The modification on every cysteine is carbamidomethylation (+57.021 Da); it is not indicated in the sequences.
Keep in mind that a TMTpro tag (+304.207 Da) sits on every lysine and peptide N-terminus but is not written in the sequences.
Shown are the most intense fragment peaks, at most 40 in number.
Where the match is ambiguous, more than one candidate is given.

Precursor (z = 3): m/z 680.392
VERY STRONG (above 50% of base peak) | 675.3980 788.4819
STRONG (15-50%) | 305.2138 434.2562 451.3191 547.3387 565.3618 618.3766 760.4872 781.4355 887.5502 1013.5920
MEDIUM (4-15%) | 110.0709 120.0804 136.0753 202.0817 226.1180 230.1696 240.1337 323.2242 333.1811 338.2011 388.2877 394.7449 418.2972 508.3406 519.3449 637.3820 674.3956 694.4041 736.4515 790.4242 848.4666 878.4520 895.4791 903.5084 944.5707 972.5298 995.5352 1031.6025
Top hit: ELAGIVGSLNSENK
Estimated probability: 99%
Mods: only the fixed ones
Bonds covered: 13 of 13
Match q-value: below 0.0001
Protein: THUMP domain-containing protein 1 (Thumpd1, Q99J36)
Protein positions: 216-229
Precursor neutral mass: 2038.154 Da
Residues the ladder does not order: none
Matched peaks: 202.0817 [internal NS], 305.2138 [tag ion], 434.2562 [b1], 451.3191 [y1], 519.3449 [a2], 547.3387 [b2], 565.3618 [y2], 618.3766 [b3], 675.3980 [b4], 694.4041 [y3], 760.4872 [a5], 781.4355 [y4], 788.4819 [b5], 878.4520 [y5-NH3], 887.5502 [b6], 895.4791 [y5], 944.5707 [b7], 1013.5920 [b8-H2O], 1031.6025 [b8]
Likely co-fragmented peptide: EIADGLCLEVEGK (3+, m/z 681.04): 508.3406 [y2], 637.3820 [y3], 736.4515 [y4], 790.4242 [b5], 903.5084 [b6]

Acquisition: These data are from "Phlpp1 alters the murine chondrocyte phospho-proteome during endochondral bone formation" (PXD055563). The sample is from Mus musculus. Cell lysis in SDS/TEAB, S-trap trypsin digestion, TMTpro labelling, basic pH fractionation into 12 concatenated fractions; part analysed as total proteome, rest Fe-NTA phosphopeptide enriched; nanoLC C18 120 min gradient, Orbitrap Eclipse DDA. The sample: material: chondrocytes; extract: total protein (unenriched); fraction: 09. Proteins were subjected to digestion with trypsin.